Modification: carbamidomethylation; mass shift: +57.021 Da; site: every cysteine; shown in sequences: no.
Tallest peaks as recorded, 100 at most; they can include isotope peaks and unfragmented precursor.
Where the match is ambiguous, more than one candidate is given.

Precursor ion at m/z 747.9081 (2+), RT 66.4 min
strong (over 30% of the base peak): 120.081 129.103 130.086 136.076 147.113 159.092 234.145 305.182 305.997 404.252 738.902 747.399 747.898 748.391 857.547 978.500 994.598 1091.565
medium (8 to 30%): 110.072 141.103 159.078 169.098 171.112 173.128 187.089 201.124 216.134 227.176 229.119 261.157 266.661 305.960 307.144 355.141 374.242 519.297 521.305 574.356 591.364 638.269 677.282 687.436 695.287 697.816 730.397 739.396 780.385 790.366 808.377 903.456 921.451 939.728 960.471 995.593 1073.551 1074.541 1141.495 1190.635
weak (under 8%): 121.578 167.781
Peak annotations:
110.07 immonium H
129.10 y1-H2O
130.09 y1-NH3
147.11 y1
159.08 a2
159.09 immonium W
171.11 internal-GI
216.13 y2-H2O
227.18 internal-II
234.15 y2
305.18 y3
355.14 b3-H2O
404.25 y4
574.36 y6
638.27 b5
677.28 b6-H2O
687.44 y7
695.29 b6
738.90 prec-H2O(2+)
780.39 a7
790.37 b7-H2O
808.38 b7
857.55 y9
903.46 b8-H2O
921.45 b8
960.47 b9-H2O
994.60 y10
995.59 y10 13C
1073.55 b10-H2O
1074.54 b10-NH3
1091.57 b10
1190.64 b11
Leading candidate: EGWQHGIIGIVASK [near certain, 99%]
Mods: none; Share of listed intensity explained: 59%; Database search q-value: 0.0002; Organism: Clostridioides difficile; Measured neutral mass: 1493.802 Da; Residues the ladder does not order: E1-Q4, G9-I10

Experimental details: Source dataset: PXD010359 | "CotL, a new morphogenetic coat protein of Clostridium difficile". Species of origin: Clostridioides difficile 630. Spore protein pellets in 8 M urea/100 mM NH4HCO3, sonicated, reduced (TCEP), alkylated (iodoacetamide), digested with Lys-C then trypsin, C18 desalted; nLC-1000 coupled to Q Exactive HF, DDA. Conditions of this sample: strain: 630; material: spores; extract: total spore proteins, urea 8 M. Proteolysis: trypsin. Instrument used: Q Exactive HF. Fragmentation used: HCD.